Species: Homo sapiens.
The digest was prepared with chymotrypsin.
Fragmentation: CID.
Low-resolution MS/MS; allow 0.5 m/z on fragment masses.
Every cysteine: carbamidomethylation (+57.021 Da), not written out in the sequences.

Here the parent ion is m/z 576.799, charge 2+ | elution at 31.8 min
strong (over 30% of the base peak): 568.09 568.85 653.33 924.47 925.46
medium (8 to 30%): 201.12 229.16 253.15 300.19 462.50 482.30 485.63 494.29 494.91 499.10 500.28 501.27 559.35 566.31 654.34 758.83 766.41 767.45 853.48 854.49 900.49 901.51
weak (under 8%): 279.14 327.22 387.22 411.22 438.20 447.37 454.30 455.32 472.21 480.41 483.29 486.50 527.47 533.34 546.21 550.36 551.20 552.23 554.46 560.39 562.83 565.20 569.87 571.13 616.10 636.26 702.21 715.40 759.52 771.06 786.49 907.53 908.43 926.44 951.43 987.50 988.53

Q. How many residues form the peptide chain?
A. It has 11 residues.

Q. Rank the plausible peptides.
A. VEASISKANSF
Certainty: 99%

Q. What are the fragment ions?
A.
* 253.15 = y2
* 438.20 = y4
* 566.31 = y5
* 653.33 = y6
* 327.22 = y6²⁺
* 766.41 = y7
* 853.48 = y8
* 924.47 = y9
* 229.16 = b2
* 300.19 = b3
* 387.22 = b4
* 500.28 = b5
* 715.40 = b7
* 786.49 = b8
* 900.49 = b9
* 987.50 = b10
* 494.29 = b10²⁺
* 636.26 = y6-NH3
* 907.53 = y9-NH3
* 482.30 = b5-H2O
* 201.12 = a2
* 559.35 = a6
* 568.09 = prec-H2O²⁺
* 483.29 = b5-H2O 13C
* 501.27 = b5 13C
* 654.34 = y6 13C
* 767.45 = y7 13C
* 908.43 = y9-NH3 13C
* 988.53 = b10 13C

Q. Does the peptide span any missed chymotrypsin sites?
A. None.

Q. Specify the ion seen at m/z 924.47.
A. Ion y9 is the peak at m/z 924.47: the last 9 residues (ASISKANSF), charge 1+.

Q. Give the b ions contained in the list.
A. b2, b3, b4, b5, b7, b8, b9 and b10.

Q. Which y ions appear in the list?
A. y2, y4, y5, y6, y7, y8 and y9.